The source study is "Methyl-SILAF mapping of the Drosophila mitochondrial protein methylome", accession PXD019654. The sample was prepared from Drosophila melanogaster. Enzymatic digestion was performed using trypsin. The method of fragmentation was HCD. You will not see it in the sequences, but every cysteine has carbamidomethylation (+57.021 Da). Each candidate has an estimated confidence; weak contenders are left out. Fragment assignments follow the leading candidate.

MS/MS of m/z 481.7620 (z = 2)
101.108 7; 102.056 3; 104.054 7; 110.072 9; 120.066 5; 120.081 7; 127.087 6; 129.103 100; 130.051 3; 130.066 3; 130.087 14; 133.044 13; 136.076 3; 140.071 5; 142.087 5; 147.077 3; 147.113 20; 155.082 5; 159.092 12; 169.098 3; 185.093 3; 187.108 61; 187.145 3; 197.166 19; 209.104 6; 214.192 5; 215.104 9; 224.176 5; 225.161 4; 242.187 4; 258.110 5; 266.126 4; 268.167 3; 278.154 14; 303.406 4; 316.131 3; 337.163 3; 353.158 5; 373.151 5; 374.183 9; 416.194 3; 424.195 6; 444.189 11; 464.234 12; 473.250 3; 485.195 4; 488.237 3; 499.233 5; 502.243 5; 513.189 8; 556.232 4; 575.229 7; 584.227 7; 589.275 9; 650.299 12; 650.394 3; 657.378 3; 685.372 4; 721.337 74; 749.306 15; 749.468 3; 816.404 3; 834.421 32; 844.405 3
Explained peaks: y1-H2O 129.103 | y6 721.337 | y7 834.421 | y1 147.113 | y1-NH3 130.087 | y2 278.154 | y5 650.299 | immonium W 159.092 | y3 464.234 | int(AGEW) 444.189 | immonium M 104.054 | a1 101.108 | a2 214.192 | int(AGE) 258.110 | int(GEW) 373.151 | b2-H2O 224.176 | b2 242.187 | b2-NH3 225.161 | b6 685.372 | immonium E 102.056 | b7 816.404 | a6 657.378 | parent-NH3^2 473.250
Proposed peptides: {"KIAGEWMK": 0.99}
PTMs: none; Elemental formula: C44H71N11O11S; Calculated monoisotopic mass: 961.5055 Da; Precursor mass error: +4.1 ppm; Source protein: MICOS complex subunit Mic60 (Mitofilin, P91928); Residues: 705-712; Measured neutral mass: 961.509 Da